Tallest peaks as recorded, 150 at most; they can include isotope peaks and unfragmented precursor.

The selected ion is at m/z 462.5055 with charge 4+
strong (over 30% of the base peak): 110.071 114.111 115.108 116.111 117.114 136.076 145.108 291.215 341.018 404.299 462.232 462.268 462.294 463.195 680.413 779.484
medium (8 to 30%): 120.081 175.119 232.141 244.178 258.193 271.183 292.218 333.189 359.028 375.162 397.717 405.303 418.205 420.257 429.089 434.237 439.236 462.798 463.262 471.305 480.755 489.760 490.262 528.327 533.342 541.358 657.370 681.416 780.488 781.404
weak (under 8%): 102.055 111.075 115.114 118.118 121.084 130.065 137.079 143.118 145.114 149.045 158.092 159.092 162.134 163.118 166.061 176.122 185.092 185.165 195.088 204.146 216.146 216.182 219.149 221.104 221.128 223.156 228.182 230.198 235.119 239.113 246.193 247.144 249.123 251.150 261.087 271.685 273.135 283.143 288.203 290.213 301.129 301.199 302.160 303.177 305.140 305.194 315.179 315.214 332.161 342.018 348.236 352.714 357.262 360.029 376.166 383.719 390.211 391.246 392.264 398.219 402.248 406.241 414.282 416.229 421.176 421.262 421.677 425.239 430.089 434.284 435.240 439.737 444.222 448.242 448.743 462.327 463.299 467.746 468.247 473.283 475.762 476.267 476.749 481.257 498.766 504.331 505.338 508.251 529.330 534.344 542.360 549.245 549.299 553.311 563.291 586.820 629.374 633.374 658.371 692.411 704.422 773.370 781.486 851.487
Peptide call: (itraq4)-IVGGGEHTTFYHLK(itraq4) 99%
Chemical formula: C80[13C]6H131N21[15N]2O22; Calculated mass: 1845.9981 Da; Error: -2.8 ppm; Share of listed intensity explained: 54%; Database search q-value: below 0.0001; Order not shown by the fragments: none
Explained peaks: y1 291.215, y2 404.299, y3 541.358, y3^2+ 271.183, y4 704.422, y4^2+ 352.714, y5 851.487, b1 258.193, b2 357.262, b3 414.282, b4 471.305, b5 528.327, b6 657.370, b7^2+ 397.717, b8^2+ 448.242, b9^2+ 498.766, y8-H2O^2+ 586.820, b8-H2O^2+ 439.236, b9-H2O^2+ 489.760, b10-H2O^2+ 563.291, a1 230.198, a6 629.374, int HT-H2O 221.104, int TF-CO 221.128, int HL-CO 223.156, int HT 239.113, int TF 249.123, int HL 251.150, int YH-CO 273.135, int YH 301.129, int TFYH 549.245, immonium E 102.055, immonium H 110.071, immonium F 120.081, immonium Y 136.076, whole tag 145.108, reporter ion 114.111, reporter ion 115.108, reporter ion 115.114, reporter ion 116.111, reporter ion 117.114, immonium H isotope 111.075, reporter ion isotope 118.118, immonium F isotope 121.084, immonium Y isotope 137.079, y3^2+ isotope 271.685, y1 isotope 292.218, b7^2+ isotope 398.219, y2 isotope 405.303, b8-H2O^2+ isotope 439.737, b8^2+ isotope 448.743, b9-H2O^2+ isotope 490.262, b5 isotope 529.330, y3 isotope 542.360, b6 isotope 658.371

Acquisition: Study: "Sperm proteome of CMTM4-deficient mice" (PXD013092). The sample originates from Mus musculus. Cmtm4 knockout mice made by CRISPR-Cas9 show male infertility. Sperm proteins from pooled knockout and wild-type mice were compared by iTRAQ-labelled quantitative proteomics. Sample details: material: sperm; itraq mix: Cmtm4 knockout and wild type. The peptides come from proteins digested with trypsin. The spectra were recorded on Q Exactive.